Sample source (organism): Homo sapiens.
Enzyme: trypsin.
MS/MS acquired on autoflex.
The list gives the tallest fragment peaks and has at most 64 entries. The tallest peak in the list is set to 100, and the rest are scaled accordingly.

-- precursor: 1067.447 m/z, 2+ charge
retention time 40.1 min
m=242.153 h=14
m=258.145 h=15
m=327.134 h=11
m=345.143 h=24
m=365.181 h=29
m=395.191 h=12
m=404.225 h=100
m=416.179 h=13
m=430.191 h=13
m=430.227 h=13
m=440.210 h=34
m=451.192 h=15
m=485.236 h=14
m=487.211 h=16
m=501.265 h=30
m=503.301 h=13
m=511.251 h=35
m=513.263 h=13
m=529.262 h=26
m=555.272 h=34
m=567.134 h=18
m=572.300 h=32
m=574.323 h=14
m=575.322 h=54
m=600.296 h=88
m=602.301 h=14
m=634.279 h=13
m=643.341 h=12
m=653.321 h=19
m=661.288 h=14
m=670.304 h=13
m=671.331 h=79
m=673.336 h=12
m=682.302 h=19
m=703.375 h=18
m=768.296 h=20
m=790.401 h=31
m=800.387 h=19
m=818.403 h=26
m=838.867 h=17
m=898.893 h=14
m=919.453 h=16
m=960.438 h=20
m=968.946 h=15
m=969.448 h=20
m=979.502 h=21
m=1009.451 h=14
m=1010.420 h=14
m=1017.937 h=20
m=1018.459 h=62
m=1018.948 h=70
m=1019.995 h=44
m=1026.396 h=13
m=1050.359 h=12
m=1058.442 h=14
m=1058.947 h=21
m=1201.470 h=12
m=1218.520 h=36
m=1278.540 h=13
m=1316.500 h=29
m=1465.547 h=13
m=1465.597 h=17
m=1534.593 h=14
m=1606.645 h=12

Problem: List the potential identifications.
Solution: LGASEAAAFDS[+79.9663]DESEAVGATR [98%]

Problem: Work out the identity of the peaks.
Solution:
- 242.153: b(3)
- 345.143: internal GASE
- 404.225: y(4)
- 440.210: b(5)-H2O
- 501.265: a(6)
- 503.301: y(5)
- 511.251: b(6)-H2O
- 529.262: b(6)
- 572.300: a(7)
- 574.323: y(6)
- 600.296: b(7)
- 643.341: a(8)
- 653.321: b(8)-H2O
- 671.331: b(8)
- 703.375: y(7)
- 790.401: y(8)
- 800.387: b(9)-H2O
- 818.403: b(9)
- 919.453: y(9)
- 1018.459: parent-H3PO4(2+)
- 1058.442: parent-H2O(2+)
- 1058.947: parent-NH3(2+)
- 1201.470: y(11)
- 1218.520: y(12)-H3PO4
- 1316.500: y(12)
- 1534.593: y(14)